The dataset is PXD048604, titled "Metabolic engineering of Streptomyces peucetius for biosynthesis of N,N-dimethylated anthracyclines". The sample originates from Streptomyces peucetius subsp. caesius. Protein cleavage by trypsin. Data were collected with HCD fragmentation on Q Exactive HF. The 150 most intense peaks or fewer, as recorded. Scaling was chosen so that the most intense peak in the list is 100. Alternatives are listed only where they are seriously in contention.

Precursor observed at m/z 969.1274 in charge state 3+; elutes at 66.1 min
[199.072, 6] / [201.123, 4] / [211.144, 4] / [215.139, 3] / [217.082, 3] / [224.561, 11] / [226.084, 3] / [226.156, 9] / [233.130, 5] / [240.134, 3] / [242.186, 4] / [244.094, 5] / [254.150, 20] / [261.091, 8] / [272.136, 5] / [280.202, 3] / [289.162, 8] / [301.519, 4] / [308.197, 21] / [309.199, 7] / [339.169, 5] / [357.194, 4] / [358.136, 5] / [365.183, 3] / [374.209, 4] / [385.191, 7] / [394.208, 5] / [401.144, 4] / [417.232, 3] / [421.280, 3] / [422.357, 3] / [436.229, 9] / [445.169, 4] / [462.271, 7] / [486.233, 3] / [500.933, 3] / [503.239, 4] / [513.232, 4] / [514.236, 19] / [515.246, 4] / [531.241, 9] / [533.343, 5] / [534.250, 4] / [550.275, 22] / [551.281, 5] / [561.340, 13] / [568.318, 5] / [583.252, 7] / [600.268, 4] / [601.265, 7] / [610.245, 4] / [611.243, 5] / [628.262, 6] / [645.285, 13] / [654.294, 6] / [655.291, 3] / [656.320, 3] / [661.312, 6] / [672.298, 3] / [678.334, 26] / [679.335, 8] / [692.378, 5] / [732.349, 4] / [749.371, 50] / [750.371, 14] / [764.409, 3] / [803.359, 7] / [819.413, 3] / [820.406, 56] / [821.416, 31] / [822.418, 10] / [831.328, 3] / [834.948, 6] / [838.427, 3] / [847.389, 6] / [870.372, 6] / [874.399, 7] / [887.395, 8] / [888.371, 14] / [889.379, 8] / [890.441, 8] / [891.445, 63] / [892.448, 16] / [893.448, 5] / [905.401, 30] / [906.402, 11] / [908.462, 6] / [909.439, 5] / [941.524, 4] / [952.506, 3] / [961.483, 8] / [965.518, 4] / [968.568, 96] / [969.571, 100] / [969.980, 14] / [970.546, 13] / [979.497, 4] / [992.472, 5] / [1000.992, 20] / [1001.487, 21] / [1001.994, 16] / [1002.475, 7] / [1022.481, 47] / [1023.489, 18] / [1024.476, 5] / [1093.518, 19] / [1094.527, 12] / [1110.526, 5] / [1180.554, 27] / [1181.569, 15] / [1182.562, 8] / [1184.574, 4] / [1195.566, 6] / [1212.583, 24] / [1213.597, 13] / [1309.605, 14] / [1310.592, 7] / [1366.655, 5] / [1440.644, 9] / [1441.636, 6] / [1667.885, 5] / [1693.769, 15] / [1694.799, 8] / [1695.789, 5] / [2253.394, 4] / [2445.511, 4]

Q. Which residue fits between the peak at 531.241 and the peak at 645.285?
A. Delta = 114.044; match: asparagine (N) (residue mass 114.043).

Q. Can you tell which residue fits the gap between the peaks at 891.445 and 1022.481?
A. The residue mass of methionine (M) is 131.040, which matches the gap of 131.036.

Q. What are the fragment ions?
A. 199.072 is internal ES-H2O; 201.123 is b2; 211.144 is internal PL; 217.082 is internal ES; 226.084 is internal NE-H2O; 244.094 is internal NE; 254.150 is internal PGV; 261.091 is internal ME; 272.136 is y2-NH3; 289.162 is y2; 308.197 is internal PPL; 309.199 is internal PPL+i; 358.136 is internal NEN; 385.191 is internal PGVM; 436.229 is y3; 445.169 is internal SNEN; 462.271 is internal PPLPG; 503.239 is y9-NH3²⁺; 513.232 is b5-H2O; 514.236 is internal PGVME; 531.241 is b5; 550.275 is y4; 551.281 is y4+i; 561.340 is internal PPLPGV; 601.265 is internal PGVMES; 628.262 is b6-NH3; 645.285 is b6; 661.312 is y5-NH3; 678.334 is y5; 679.335 is y5+i; 732.349 is y6-NH3; 749.371 is y6; 750.371 is y6+i; 820.406 is y7; 821.416 is y7+i; 822.418 is y7+2i; 847.389 is y16²⁺; 887.395 is b8-H2O; 888.371 is b8-NH3; 889.379 is b8-NH3+i; 891.445 is y8; 892.448 is y8+i; 893.448 is y8+2i; 905.401 is b8; 906.402 is b8+i; 992.472 is y19-NH3²⁺; 1000.992 is y19²⁺; 1001.487 is y19²⁺+i; 1001.994 is y19²⁺+2i; 1022.481 is y9; 1023.489 is y9+i; 1093.518 is y10; 1094.527 is y10+i; 1180.554 is y11; 1195.566 is b11-NH3; 1212.583 is b11; 1309.605 is y12; 1366.655 is b13; 1440.644 is y13; 1441.636 is y13+i; 1693.769 is y16

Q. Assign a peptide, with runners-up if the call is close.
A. {"LSSNENPYPPLPGVMESAMAAAQNFNR": 0.99}

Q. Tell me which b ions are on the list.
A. b2, b5, b6, b8, b11 and b13.

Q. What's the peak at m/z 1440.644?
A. The peak at m/z 1440.644 is y13: the last 13 residues (MESAMAAAQNFNR), charge 1+.

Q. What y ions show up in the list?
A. y2, y3, y4, y5, y6, y7, y8, y9, y10, y11, y12, y13, y16 and y19.